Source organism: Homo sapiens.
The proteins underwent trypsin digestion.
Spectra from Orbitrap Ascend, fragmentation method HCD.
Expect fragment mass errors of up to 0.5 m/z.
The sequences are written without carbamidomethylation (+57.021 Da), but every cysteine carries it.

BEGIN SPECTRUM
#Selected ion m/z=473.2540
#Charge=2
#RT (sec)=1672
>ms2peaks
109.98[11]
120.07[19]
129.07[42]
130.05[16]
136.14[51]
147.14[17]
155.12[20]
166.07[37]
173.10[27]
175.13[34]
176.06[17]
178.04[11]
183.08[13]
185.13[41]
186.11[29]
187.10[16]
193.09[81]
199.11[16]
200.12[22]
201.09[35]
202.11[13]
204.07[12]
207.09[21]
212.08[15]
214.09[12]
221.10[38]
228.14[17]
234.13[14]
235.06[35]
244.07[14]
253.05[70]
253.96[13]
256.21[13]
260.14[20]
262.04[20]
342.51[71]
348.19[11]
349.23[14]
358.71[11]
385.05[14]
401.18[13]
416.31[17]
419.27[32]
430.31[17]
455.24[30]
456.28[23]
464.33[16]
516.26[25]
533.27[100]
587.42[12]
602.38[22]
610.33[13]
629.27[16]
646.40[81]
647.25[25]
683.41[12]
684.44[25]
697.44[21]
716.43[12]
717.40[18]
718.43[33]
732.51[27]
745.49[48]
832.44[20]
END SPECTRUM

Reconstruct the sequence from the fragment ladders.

A precursor at m/z 473.2540 with charge 2+ means a neutral mass of 944.493 Da.

y ladder, starting at 19.018 for water plus a proton, read from the C-terminus:
y? 185.13: +166.11 = a gap (residues unknown)
y? 348.19: +163.06 = Y
y? 419.27: +71.08 = A
y? 533.27: +114.00 = N
y? 646.40: +113.13 = L/I
y? 745.49: +99.09 = V
Step from the final y ion to the whole peptide (MH+): 200.01 = maybe A + E, or L/I + S, or T + V; order not shown

The steps fix [200.01]VLNAY[166.11], where a mass stands for residues that they leave open. Each L may be isoleucine.

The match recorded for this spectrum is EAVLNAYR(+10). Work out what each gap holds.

Gap 200.01 -> EA (200.080)
Gap 166.11 -> R(+10) (166.109)
The whole peptide comes to 944.495 Da, against 944.493 measured.

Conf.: 0.99
Explained peaks: 136.14: immonium Y | 173.10: a2 | 183.08: b2-H2O | 185.13: y1 | 201.09: b2 | 348.19: y2 | 419.27: y3 | 464.33: p-H2O^2+ | 516.26: y4-NH3 | 533.27: y4 | 646.40: y5 | 647.25: y5 13C | 745.49: y6